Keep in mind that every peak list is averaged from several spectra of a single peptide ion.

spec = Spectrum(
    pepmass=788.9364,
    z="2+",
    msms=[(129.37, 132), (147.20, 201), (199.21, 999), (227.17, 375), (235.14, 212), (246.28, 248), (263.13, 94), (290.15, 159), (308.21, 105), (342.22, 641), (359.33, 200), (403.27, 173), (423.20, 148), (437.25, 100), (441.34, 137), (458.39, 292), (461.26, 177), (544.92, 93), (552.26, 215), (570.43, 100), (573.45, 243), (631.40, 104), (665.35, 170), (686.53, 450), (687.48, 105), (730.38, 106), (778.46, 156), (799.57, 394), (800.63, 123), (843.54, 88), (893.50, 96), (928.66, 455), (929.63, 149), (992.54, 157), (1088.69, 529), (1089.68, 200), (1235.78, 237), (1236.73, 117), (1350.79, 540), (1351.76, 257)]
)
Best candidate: LLDFC[Carbamidomethyl]EILDVIVK
P(correct): 99%
Molecular formula: C73H121N15O21S; Theoretical neutral mass: 1575.8582 Da; Matched intensity: 78%; Order taken from the database: none
Peak assignments: {"199.21": "a2+", "342.22": "b3+", "1350.79": "y11+", "1088.69": "y9+", "928.66": "y8+", "686.53": "y6+", "799.57": "y7+", "227.17": "b2+", "458.39": "y4+", "1351.76": "y11+ 13C", "246.28": "y2+", "573.45": "y5+", "1235.78": "y10+", "147.20": "y1+", "359.33": "y3+", "1089.68": "y9+ 13C", "461.26": "a4+", "778.46": "b6+", "929.63": "y8+ 13C", "441.34": "y4-NH3+", "800.63": "y7+ 13C", "1236.73": "y10+ 13C", "687.48": "y6+ 13C", "631.40": "b5-H2O+", "544.92": "y9++"}

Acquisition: Sample: Zea mays. Fragmented using HCD. Fragment masses are of low resolution, good to about 0.5 m/z.